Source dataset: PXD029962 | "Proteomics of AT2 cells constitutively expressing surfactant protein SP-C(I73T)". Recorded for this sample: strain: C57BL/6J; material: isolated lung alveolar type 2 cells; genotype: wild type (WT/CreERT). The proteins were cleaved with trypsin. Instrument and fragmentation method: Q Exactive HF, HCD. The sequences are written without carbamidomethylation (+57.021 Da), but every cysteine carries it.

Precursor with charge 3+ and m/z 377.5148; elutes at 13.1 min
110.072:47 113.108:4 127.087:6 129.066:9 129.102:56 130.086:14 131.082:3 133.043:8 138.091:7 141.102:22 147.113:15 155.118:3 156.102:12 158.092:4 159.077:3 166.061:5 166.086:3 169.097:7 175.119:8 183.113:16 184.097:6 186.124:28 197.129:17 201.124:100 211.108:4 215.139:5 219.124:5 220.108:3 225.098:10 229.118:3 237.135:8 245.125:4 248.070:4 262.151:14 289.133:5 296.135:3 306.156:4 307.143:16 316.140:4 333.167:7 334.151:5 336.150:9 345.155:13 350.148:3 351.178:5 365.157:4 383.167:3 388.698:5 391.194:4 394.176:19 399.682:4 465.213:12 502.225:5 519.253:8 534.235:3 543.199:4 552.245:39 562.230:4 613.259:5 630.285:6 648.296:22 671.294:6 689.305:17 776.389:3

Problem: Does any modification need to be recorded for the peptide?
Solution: Modifications to report: none.

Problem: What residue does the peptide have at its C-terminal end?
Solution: K (lysine).

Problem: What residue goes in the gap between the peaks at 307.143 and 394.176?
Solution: gap=87.033; residue=serine (S); residue mass=87.032

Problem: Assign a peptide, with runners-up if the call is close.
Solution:
- DLNVHSASCK	99%

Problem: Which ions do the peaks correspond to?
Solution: 147.113: y1 | 307.143: y2 | 394.176: y3 | 465.213: y4 | 552.245: y5 | 689.305: y6 | 345.155: y6(2+) | 229.118: b2 | 129.102: y1-18 | 130.086: y1-17 | 289.133: y2-18 | 534.235: y5-18 | 671.294: y6-18 | 336.150: y6-18(2+) | 211.108: b2-18 | 201.124: a2 | 131.082: int SA-28 | 159.077: int SA | 225.098: int HS | 237.135: int VH | 248.070: int SC | 296.135: int HSA | 351.178: int NVH | 383.167: int HSAS | 110.072: Imm-H | 133.043: Imm-C(cam)
Looks chimeric with: EILKEQESR/3 at m/z 377.87, with 175.119: y1 | 262.151: y2 | 391.194: y3 | 519.253: y4 | 648.296: y5 | 776.389: y6